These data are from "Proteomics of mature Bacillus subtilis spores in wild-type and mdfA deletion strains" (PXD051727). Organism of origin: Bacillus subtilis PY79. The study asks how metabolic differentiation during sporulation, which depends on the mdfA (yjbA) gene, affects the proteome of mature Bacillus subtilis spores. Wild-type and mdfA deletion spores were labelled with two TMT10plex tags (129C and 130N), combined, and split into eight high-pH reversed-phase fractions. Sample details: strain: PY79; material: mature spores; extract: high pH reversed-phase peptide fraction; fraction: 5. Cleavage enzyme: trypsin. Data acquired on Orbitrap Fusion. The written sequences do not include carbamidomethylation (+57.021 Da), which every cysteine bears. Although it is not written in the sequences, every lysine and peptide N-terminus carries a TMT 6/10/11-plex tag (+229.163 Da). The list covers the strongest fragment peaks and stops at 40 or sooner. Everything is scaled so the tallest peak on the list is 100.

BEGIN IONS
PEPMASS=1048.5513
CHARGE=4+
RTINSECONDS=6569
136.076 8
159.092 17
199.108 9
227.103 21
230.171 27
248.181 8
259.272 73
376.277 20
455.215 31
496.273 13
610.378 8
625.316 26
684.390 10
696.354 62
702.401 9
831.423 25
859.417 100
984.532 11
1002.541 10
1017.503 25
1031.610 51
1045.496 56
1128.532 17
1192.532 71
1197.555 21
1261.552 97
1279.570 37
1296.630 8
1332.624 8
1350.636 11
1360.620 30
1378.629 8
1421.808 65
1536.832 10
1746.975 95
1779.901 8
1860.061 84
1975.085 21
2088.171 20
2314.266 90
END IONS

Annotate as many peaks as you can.
376.28 y1 +K; 610.38 y3 +SF; 1031.61 y7; 1421.81 y10 +YAR; 1536.83 y11 +D; 1746.98 y13 +PL; 1860.06 y14 +L; 1975.09 y15 +D; 2088.17 y16 +L; 2314.27 y18 +PE; 496.27 b2 +EH; 625.32 b3 +E; 696.35 b4 +A; 859.42 b5 +Y; 1045.50 b6 +W; 1192.53 b7 +M[Oxidation]; 1279.57 b8 +S; 1378.63 b9 +V; 702.40 y10-18^2; 1128.53 b7-64; 1261.55 b8-18; 1360.62 b9-18; 831.42 a5; 1017.50 a6; 1350.64 a9; 199.11 internal PE-28; 227.10 internal PE; 455.22 internal PELD; 136.08 immonium Y; 159.09 immonium W; 230.17 whole tag

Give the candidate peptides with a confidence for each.
EHEAYWM[Oxidation]SVLSGELPELDLPLDYARPPVQSFK
Probability: 90%
Close rivals: none in contention

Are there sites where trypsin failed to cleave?
None were missed.

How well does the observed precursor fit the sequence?
Calculation gives m/z 1048.5433, hence an error of +7.6 ppm.